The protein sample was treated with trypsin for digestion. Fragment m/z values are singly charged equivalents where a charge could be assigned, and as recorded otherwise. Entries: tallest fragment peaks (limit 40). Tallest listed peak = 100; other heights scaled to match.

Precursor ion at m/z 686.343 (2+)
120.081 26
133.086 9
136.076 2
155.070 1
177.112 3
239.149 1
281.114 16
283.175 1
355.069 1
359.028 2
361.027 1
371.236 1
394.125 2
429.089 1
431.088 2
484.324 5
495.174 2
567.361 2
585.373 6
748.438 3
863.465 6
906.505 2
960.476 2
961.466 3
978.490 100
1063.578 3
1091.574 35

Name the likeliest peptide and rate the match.
RTLLTYDDIFD
Match confidence: confident
Other candidates: n/a

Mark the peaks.
| m/z | ion |
|---|---|
| 281.114 | y2+ |
| 484.324 | b4+ |
| 585.373 | b5+ |
| 748.438 | b6+ |
| 863.465 | b7+ |
| 978.490 | b8+ |
| 1091.574 | b9+ |
| 567.361 | b5-H2O+ |
| 960.476 | b8-H2O+ |
| 961.466 | b8-NH3+ |
| 1063.578 | a9+ |
| 394.125 | internal YDD |
| 495.174 | internal TYDD |
| 120.081 | immonium F |
| 136.076 | immonium Y |

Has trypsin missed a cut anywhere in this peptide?
1 altogether: after R1.

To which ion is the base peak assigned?
mz=978.490; ion=b8+; description=the first 8 residues (RTLLTYDD), charge 1+